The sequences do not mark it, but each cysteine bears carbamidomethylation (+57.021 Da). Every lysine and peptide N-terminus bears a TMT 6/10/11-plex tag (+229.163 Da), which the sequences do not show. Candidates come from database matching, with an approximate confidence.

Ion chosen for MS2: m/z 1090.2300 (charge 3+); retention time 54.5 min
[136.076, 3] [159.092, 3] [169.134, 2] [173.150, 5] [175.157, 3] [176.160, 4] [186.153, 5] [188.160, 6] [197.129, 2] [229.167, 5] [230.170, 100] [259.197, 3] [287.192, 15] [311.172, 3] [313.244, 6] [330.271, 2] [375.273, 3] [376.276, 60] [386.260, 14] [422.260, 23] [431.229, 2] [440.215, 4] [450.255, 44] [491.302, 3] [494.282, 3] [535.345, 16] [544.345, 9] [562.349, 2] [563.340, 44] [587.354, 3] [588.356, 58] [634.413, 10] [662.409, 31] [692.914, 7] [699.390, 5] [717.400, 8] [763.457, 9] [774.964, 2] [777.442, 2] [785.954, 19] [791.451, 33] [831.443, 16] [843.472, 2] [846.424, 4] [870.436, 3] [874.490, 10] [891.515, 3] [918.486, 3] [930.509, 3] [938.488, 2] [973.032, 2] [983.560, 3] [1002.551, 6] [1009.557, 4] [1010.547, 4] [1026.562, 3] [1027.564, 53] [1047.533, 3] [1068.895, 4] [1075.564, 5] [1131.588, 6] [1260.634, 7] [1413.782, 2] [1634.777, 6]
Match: GYIVEM[Oxidation]QEEGTTDWKPVNEPDK (99%)
Molecular formula: C136[13C]12H229N30[15N]3O47S | Calculated mass: 3267.6578 Da | Precursor mass error: +3.2 ppm | Explained intensity: 87% | Bond coverage: 17 of 21 | Protein: Titin (Ttn, A2ASS6) | Location: 17527-17548 | Species: Mus musculus | Neutral mass: 3267.668 Da | Order not fixed by the main ion series: Q7-E9, G10-T12
Peak identities: 376.276 -> y(1) +K, 491.302 -> y(2) +D, 588.356 -> y(3) +P, 717.400 -> y(4) +E, 831.443 -> y(5) +N, 930.509 -> y(6) +V, 1027.564 -> y(7) +P, 692.914 -> y(8)++ +K, 785.954 -> y(9)++ +W, 843.472 -> y(10)++ +D, 973.032 -> y(13)++ +GTT, 287.192 -> b(1) +G, 450.255 -> b(2) +Y, 563.340 -> b(3) +I, 662.409 -> b(4) +V, 791.451 -> b(5) +E, 938.488 -> b(6) +M[Oxidation], 699.390 -> y(4)-H2O, 1009.557 -> y(7)-H2O, 777.442 -> y(9)-NH3++, 874.490 -> b(6)-CH4SO, 1002.551 -> b(7)-CH4SO, 1131.588 -> b(8)-CH4SO, 1260.634 -> b(9)-CH4SO, 1634.777 -> b(13)-CH4SO, 259.197 -> a(1), 422.260 -> a(2), 535.345 -> a(3), 634.413 -> a(4), 763.457 -> a(5), 1068.895 -> prec-CH4SO+++, 169.134 -> internal PV-CO, 197.129 -> internal PV, 311.172 -> internal PVN, 440.215 -> internal PVNE, 544.345 -> internal WK, 136.076 -> Imm-Y, 159.092 -> Imm-W, 230.170 -> whole tag

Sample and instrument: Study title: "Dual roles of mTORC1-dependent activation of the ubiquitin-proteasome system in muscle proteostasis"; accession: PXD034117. Species of origin: Mus musculus. Proteins were proteolysed with trypsin. Run on Q Exactive HF.